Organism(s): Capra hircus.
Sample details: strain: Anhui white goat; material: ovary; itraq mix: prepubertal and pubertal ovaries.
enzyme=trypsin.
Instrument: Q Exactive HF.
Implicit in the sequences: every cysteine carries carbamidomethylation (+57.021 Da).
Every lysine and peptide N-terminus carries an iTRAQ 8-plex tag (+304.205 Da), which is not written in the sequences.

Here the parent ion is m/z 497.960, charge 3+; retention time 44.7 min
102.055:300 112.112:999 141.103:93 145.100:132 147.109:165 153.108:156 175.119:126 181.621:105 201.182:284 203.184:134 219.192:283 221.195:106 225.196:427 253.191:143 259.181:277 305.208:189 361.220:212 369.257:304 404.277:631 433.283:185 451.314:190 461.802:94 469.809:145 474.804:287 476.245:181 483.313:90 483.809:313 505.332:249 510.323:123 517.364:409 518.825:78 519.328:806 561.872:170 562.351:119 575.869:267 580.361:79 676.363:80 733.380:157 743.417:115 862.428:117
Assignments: [(102.055, "E immonium"), (175.119, "y(1)"), (361.220, "y(3)"), (404.277, "b(1)"), (476.245, "y(4)"), (517.364, "b(2)"), (676.363, "y(6)"), (733.380, "y(7)"), (862.428, "y(8)")]
Proposed sequence: VLIEGSIN(deam)SVR
Conf.: 99%
PTMs: deamidation on N8 | Calculated monoisotopic mass: 1490.8611 Da | Explained intensity: 24% | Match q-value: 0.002 | Residues the ladder does not order: S6-I7, S9-V10